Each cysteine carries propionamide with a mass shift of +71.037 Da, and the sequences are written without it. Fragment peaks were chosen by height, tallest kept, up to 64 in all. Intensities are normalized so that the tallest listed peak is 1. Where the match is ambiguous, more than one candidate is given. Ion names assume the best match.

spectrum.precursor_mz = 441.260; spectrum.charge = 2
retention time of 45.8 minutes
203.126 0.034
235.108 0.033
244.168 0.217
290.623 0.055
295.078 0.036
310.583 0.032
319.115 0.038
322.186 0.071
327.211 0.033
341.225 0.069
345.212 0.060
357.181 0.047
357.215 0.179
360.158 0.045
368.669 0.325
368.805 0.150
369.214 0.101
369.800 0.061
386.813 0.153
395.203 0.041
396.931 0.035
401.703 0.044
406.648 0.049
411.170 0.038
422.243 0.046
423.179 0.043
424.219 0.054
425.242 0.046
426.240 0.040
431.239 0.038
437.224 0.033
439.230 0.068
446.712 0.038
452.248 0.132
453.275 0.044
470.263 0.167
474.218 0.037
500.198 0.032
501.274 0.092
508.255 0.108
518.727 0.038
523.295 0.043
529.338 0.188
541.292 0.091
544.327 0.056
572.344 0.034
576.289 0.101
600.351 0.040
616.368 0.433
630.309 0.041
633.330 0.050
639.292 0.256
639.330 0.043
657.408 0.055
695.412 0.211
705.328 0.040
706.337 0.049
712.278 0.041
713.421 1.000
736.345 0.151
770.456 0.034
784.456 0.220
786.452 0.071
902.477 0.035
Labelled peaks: 244.168 (y2 +PK), 345.212 (y3 +T), 529.338 (y5 +AL), 616.368 (y6 +S), 713.421 (y7 +P), 357.215 (y7²⁺), 784.456 (y8 +A), 424.219 (b5), 695.412 (y7-H2O), 369.214 (internal PSAL), 470.263 (internal PSALT)
ID: PAPSALTPK, 0.99
Elemental formula: C40H68N10O12
Monoisotopic mass: 880.5018 Da
Intensity explained: 45%
Cleavages seen: 7 of 8
Organism: Homo sapiens
Measured neutral mass: 880.505 Da
Cleavage: one end was not made by the enzyme
Residues whose order the peaks leave open: P8-K9

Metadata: The sample was obtained from Homo sapiens. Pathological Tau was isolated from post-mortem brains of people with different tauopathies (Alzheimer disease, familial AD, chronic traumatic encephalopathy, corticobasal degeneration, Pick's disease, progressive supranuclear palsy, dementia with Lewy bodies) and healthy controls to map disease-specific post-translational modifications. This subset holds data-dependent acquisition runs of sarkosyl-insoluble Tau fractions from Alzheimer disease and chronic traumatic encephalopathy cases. Experimental condition: material: cerebral cortex; clinical group: chronic traumatic encephalopathy; extract: sarkosyl-insoluble fraction. The digesting enzyme was trypsin. Instrument = timsTOF Pro.